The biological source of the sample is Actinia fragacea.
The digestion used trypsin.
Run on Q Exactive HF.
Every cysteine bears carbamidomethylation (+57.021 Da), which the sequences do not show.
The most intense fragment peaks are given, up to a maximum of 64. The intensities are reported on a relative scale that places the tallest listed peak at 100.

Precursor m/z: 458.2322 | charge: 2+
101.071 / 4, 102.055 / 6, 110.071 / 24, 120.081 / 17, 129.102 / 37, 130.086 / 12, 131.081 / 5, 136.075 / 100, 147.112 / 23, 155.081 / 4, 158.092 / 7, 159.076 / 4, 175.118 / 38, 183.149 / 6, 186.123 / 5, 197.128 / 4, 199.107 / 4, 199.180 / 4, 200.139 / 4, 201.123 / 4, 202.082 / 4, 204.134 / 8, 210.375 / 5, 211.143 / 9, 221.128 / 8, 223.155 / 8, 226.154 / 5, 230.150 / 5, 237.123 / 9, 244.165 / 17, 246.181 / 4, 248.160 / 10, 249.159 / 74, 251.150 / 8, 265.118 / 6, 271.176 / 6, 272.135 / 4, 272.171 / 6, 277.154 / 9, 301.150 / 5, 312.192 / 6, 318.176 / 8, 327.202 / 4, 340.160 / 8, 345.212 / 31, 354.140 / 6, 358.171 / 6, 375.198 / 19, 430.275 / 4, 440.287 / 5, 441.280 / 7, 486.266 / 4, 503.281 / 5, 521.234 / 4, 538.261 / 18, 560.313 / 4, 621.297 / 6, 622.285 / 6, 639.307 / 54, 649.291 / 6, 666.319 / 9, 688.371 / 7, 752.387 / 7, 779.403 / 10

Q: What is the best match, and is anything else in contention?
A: YITYGNGK, probability 0.99

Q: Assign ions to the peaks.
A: 129.102 -> y1-H2O | 130.086 -> y1-NH3 | 136.075 -> imm(Y) | 147.112 -> y1 | 186.123 -> y2-H2O | 204.134 -> y2 | 237.123 -> internal TY-CO | 249.159 -> a2 | 265.118 -> internal TY | 277.154 -> b2 | 301.150 -> y3-NH3 | 318.176 -> y3 | 358.171 -> y4-NH3 | 375.198 -> y4 | 521.234 -> y5-NH3 | 538.261 -> y5 | 621.297 -> y6-H2O | 622.285 -> y6-NH3 | 639.307 -> y6 | 752.387 -> y7